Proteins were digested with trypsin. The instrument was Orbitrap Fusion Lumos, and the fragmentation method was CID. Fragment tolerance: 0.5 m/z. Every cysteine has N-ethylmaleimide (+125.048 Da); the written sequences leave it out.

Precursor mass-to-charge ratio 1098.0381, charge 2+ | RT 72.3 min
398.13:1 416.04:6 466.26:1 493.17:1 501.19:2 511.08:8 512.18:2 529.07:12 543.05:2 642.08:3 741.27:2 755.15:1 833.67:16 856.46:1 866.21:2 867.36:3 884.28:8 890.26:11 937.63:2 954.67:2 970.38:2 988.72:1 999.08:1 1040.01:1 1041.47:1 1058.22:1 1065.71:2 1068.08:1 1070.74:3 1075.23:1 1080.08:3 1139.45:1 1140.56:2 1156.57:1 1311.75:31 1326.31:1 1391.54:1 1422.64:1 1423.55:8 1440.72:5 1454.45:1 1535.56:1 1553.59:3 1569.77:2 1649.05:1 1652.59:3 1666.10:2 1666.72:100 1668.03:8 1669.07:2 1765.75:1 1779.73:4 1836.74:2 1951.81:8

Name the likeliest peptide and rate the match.
NTAEIPEEPDETGAVVLADPK (firm, 99%)

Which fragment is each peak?
416.04 b4 | 501.19 a5 | 511.08 b5-H2O | 529.07 b5 | 543.05 y5 | 642.08 y6 | 833.67 y16^2+ | 867.36 b8-NH3 | 884.28 b8 | 890.26 y17^2+ | 1311.75 y13 | 1423.55 y14-NH3 | 1440.72 y14 | 1553.59 b15 | 1652.59 b16 | 1666.72 y16 | 1765.75 b17 | 1779.73 y17 | 1951.81 b19

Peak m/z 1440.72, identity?
Peak at m/z 1440.72, assigned y14: the last 14 residues (EPDETGAVVLADPK), charge 1+.